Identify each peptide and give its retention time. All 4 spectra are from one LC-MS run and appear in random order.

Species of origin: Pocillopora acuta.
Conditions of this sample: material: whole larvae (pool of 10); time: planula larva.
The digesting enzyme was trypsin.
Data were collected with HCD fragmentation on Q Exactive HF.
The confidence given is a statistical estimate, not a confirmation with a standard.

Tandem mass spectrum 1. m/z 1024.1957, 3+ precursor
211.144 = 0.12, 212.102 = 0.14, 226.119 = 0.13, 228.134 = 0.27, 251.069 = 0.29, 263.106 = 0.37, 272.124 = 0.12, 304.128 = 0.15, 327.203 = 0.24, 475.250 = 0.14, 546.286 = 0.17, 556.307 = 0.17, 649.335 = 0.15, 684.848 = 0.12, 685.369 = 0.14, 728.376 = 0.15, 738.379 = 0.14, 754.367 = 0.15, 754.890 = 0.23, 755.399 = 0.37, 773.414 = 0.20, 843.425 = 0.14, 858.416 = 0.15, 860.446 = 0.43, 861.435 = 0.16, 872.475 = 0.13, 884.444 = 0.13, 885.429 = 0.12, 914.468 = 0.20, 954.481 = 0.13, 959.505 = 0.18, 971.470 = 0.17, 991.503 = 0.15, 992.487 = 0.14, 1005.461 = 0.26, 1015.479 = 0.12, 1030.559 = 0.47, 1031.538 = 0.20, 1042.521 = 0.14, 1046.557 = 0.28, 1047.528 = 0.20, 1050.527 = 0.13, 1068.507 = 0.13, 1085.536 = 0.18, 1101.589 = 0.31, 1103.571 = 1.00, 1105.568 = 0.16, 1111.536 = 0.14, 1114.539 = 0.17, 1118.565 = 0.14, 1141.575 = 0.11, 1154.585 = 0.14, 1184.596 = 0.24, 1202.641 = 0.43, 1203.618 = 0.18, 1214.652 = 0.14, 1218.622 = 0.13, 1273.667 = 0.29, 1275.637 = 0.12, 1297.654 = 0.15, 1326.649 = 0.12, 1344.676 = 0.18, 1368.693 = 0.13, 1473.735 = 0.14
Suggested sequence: NLVSAAQASQDVLASAAEAAVGSVSNLADNVK
Match confidence: 99%
What each peak is: 1103.571 y11+, 1202.641 y12+, 860.446 y8+, 755.399 b8+, 1273.667 y13+, 1046.557 y10+, 228.134 b2+, 327.203 b3+, 1184.596 b12+, 773.414 y7+, 1085.536 b11+, 959.505 y9+, 556.307 b6+, 546.286 y5+, 1297.654 b13+, 728.376 y15-H2O++, 738.379 b8-NH3+, 475.250 y4+, 843.425 y8-NH3+, 1042.521 y22-NH3++, 1473.735 y15+, 1068.507 b11-NH3+, 1368.693 b14+, 272.124 internal AAE
Eluted at 59.9 min

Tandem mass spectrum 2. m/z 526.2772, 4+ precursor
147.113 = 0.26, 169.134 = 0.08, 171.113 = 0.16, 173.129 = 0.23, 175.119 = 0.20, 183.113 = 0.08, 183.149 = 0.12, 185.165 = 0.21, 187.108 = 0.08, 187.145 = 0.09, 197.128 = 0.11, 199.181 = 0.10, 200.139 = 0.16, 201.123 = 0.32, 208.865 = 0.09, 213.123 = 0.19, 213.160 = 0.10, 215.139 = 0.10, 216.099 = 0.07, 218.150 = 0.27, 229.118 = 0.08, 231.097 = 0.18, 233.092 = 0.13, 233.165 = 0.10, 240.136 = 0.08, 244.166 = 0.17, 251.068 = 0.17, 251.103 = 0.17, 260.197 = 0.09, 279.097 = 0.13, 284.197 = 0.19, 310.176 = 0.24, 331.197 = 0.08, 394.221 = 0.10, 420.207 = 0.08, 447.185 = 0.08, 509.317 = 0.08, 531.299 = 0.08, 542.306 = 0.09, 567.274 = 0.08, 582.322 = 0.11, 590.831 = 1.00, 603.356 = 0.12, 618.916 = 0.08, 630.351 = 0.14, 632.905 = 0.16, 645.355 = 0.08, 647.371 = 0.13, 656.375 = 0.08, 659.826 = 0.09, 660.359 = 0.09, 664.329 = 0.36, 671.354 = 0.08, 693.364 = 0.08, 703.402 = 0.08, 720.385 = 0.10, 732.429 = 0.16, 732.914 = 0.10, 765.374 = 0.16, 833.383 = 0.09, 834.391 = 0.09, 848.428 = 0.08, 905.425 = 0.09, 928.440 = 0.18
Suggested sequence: YDSGLKPLTAKYTPFSDAK
Match confidence: 99%
What each peak is: 664.329 b6+, 201.123 y2-NH3+, 218.150 y2+, 147.113 y1+, 928.440 y8+, 251.103 a2+, 200.139 y2-H2O+, 765.374 y7+, 279.097 b2+, 660.359 b12-H2O++, 447.185 internal PFSD, 420.207 y4+, 567.274 y5+, 671.354 y12++
Eluted at 29.7 min

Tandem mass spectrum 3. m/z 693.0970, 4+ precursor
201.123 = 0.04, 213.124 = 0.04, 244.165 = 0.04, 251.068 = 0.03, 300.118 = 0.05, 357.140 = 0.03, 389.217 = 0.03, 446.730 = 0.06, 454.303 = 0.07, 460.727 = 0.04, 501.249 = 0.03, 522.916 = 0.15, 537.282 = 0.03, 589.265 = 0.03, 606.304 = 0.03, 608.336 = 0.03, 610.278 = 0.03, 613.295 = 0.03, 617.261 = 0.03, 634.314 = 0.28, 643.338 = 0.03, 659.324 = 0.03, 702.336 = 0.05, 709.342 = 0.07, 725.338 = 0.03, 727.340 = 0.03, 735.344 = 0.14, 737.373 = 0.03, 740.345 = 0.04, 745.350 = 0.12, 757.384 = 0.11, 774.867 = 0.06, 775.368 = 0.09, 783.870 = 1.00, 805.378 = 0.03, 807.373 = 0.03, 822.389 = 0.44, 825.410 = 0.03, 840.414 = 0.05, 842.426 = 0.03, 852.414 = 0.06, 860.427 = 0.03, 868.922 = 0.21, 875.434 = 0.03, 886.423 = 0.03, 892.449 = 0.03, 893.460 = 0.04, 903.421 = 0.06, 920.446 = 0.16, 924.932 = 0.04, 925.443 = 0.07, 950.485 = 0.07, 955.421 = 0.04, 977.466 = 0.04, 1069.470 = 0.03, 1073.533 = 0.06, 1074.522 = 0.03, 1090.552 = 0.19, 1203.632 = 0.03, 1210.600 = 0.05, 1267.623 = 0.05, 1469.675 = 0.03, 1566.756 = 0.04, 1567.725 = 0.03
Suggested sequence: LSDKQANYLGIPSDGPYKPSHYRY
Match confidence: 99%
What each peak is: 783.870 y13++, 822.389 y6+, 634.314 y10++, 868.922 y15++, 1090.552 b10+, 920.446 b8+, 522.916 y13+++, 735.344 y12++, 757.384 b7+, 775.368 y13-H2O++ 13C, 950.485 y7+, 1073.533 b10-NH3+, 774.867 y13-H2O++, 903.421 b8-NH3+, 1267.623 y10+, 300.118 internal PSD, 840.414 y14++, 1210.600 y9+, 201.123 b2+, 460.727 b8++, 725.338 y5+, 643.338 b6+, 357.140 internal PSDG, 501.249 y3+, 1203.632 b11+, 1469.675 y12+, 389.217 internal PYK, 892.449 a8+
Eluted at 27.5 min

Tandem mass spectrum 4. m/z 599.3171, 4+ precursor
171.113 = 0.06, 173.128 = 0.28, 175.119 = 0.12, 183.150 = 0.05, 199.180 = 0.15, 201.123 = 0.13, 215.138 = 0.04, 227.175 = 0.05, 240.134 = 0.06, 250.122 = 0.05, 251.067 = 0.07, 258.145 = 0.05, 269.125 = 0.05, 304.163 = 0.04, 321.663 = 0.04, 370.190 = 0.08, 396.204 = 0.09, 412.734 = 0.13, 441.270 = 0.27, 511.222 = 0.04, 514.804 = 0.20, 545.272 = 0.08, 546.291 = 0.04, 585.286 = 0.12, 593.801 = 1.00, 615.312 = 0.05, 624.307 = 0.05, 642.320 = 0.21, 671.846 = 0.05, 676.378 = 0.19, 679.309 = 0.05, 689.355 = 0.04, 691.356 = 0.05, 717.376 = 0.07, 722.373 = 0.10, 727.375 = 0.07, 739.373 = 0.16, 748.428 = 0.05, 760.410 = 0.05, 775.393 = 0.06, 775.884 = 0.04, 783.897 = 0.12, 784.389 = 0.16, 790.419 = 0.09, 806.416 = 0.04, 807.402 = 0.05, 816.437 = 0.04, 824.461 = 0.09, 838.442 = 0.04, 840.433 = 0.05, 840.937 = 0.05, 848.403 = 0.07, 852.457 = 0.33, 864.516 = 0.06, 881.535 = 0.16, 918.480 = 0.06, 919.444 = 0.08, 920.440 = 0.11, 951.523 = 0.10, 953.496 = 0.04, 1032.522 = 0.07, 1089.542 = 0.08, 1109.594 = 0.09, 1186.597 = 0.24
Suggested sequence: IQREDPLVTGVPGNQNPFKER
Match confidence: 99%
What each peak is: 593.801 y10++, 852.457 b7+, 173.128 internal VT-CO, 1186.597 y10+, 642.320 b5+, 676.378 y5+, 739.373 b6+, 201.123 internal VT, 585.286 y10-NH3++, 175.119 y1+, 951.523 b8+, 722.373 y13++, 396.204 y10+++, 790.419 y6+, 824.461 a7+, 1109.594 b10+, 1089.542 y9+, 545.272 y9++, 370.190 b6++, 1032.522 y8+, 240.134 internal KE-H2O, 918.480 y7+, 624.307 b5-H2O+, 671.846 y12++, 258.145 internal KE, 269.125 internal PGN, 304.163 y2+, 546.291 b10-H2O++, 321.663 b5++, 511.222 internal PGNQN
Eluted at 28.3 min